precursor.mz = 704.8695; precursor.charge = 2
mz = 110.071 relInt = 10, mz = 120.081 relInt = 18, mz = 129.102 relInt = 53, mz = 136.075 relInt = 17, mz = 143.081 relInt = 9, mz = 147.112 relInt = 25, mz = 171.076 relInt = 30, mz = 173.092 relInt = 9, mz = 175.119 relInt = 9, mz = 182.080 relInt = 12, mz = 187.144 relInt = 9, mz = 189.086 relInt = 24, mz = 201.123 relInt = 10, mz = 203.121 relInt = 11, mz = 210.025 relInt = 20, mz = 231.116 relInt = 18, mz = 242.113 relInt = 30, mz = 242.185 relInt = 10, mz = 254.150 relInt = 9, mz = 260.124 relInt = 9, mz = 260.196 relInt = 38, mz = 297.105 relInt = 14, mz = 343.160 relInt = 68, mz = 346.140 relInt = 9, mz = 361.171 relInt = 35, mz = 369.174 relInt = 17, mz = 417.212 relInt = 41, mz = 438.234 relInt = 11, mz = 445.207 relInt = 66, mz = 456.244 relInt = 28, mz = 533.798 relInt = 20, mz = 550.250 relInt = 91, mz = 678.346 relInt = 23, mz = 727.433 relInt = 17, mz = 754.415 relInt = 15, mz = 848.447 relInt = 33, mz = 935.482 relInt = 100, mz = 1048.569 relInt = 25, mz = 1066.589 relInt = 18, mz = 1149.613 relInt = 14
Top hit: STATISGLKPGVDY
Est. probability: 99%
Lower-ranked matches: none close
Calculated monoisotopic mass: 1407.7246 Da | Mass error: -0.1 ppm | Cleavages seen: 9 of 13 | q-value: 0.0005 | From protein: Fibronectin (FN1, P02751) | Organism: Homo sapiens | Observed mass: 1407.724 Da | Specificity: one end was not made by the enzyme | Order taken from the database: S1-T2, G7-L8, P10-V12
Peak identities:
y9	935.482
y5	550.250
b4-H2O	343.160
b4	361.171
y8	848.447
b3-H2O	242.113
b2-H2O	171.076
b5-H2O	456.244
y10	1048.569
b2	189.086
y6	678.346
imm. Y	136.075
int PGVD	369.174
y11	1149.613
y2	297.105
y1	182.080
int IS	201.123
int LK	242.185
b3	260.124
int TA	173.092
int PGV	254.150

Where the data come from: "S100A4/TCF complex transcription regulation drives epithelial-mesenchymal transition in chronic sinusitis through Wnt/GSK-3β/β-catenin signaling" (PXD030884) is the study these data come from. Source organism: Homo sapiens. Experimental condition: material: nasal mucosa tissue; clinical group: chronic rhinosinusitis. Digestion enzyme: trypsin. Setup: Q Exactive HF, HCD.